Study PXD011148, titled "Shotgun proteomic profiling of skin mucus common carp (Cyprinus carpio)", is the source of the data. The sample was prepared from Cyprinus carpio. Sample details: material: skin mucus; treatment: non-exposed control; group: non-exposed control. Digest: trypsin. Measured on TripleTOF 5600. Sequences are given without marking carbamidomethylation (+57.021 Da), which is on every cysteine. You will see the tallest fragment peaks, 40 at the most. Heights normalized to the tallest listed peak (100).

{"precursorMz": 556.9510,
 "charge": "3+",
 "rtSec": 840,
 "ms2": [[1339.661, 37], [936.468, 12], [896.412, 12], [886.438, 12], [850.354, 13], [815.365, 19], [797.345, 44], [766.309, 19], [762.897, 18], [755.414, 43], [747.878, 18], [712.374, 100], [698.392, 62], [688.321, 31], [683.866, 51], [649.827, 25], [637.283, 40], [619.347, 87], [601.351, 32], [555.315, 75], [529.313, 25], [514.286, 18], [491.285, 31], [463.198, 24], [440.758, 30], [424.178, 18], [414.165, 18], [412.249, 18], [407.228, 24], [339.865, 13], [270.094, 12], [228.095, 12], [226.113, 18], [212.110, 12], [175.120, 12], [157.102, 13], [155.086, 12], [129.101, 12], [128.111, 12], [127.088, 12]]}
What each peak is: y1 at 175.12, y8 2+ at 412.25, y9 2+ at 440.76, y10 2+ at 491.29, y12 2+ at 555.32, y13 2+ at 619.35, y14 2+ at 683.87, y15 2+ at 712.37, y16 2+ at 762.90, b17 2+ at 747.88, b3-H2O at 228.10, b5-H2O at 414.17
Shortlist:
* GSTGEQGATGPAGLRGPR - almost certain, 99%
Modified residues: none; Formula: C67H113N25O25; Calculated monoisotopic mass: 1667.8339 Da; Cleavages seen: 9 of 17; Precursor neutral mass: 1667.831 Da; Residues the ladder does not order: G1-S2, G7-A8, P11-P17